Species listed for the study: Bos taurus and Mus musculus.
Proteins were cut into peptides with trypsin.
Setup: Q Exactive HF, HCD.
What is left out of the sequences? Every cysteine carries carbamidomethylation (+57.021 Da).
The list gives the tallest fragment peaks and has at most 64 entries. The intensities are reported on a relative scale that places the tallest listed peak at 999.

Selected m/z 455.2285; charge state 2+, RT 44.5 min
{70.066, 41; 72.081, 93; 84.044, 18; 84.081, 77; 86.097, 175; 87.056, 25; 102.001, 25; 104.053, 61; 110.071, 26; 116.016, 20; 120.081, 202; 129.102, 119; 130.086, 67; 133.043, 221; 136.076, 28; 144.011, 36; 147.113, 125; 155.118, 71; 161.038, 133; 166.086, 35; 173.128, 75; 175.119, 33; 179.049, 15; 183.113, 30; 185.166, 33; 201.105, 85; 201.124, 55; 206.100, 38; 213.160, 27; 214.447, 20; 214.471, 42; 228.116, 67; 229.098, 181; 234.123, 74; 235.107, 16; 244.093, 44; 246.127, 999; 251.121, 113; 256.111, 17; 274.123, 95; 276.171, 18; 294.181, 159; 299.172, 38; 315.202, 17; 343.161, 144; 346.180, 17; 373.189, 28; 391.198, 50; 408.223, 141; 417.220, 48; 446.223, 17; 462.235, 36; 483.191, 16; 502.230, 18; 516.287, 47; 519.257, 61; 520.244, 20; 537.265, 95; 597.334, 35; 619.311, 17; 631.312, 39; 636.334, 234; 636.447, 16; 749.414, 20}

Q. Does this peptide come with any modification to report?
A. Negative.

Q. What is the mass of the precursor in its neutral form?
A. Take the m/z, subtract 1.00728, multiply what remains by 2, and you get 908.442 Da.

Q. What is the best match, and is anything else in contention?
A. CIVENFK
Chance of being right: 99%

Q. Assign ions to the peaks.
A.
immonium V	72.081
immonium E-18	84.044
immonium K-17	84.081
immonium L/I	86.097
immonium N	87.056
immonium F	120.081
y1-18	129.102
y1-17	130.086
a1	133.043
y1	147.113
int(IV-28)	185.166
int(IV)	213.160
int(EN)	244.093
a2	246.127
b2-18	256.111
b2	274.123
y2-18	276.171
y2	294.181
int(VEN)	343.161
b3	373.189
y3-17	391.198
y3	408.223
precursor-18^2	446.223
b4	502.230
y4-18	519.257
y4-17	520.244
y4	537.265
y5-17	619.311
y5	636.334
y6	749.414

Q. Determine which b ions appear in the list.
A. b2, b3 and b4.

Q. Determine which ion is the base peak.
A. m/z 246.127 = a2; the first 2 residues (CI), charge 1+, minus CO.

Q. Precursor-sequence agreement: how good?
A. Calculated m/z 455.2286 implies an error of -0.2 ppm.

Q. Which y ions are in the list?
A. y1, y2, y3, y4, y5 and y6.